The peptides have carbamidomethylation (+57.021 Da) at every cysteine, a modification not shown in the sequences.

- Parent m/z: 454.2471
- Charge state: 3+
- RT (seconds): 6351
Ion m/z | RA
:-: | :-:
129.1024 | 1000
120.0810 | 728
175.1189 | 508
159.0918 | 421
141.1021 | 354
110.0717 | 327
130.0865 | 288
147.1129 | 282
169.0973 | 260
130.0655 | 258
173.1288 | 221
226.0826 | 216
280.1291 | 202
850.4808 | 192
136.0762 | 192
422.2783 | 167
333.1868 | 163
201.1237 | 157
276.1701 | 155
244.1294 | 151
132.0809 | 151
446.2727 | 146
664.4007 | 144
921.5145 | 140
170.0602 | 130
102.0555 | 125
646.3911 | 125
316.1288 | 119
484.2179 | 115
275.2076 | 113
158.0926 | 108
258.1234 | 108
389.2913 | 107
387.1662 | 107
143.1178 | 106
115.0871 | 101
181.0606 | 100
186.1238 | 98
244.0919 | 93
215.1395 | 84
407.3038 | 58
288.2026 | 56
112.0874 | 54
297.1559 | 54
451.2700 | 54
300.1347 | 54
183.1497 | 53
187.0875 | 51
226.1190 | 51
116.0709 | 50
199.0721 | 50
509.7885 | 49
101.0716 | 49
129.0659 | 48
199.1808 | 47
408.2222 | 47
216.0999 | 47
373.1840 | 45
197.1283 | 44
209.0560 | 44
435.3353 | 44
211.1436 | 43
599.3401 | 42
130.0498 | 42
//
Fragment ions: {"a1": 102.0555, "imm(F)": 120.0810, "y1-18": 129.1024, "y1-17": 130.0865, "y1": 147.1129, "imm(W)": 159.0918, "a2": 216.0999, "b2-18": 226.0826, "b2": 244.0919, "y2": 275.2076, "int(AWE)": 387.1662, "y3": 422.2783, "int(PAWE)": 484.2179, "y8(2+)": 509.7885, "y5-18": 646.3911, "y5": 664.4007, "y6": 850.4808, "y7": 921.5145}
Candidates:
1. ENVPAWEIFKK (99%)
Mods: none
Monoisotopic mass: 1359.7187 Da
Error: +0.6 ppm
Intensity explained: 45%
From protein: RNA helicase aquarius (AQR, O60306)
Order taken from the database: E1-N2, E7-I8

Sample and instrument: This sample is of Homo sapiens origin. Experimental condition: material: fibroblast cells; treatment: interleukin 1-beta; extract: nuclear protein fraction; method: data-dependent LC-MS/MS, Q Exactive, label-free. Protein digestion was performed with trypsin. Peptides were fragmented with HCD.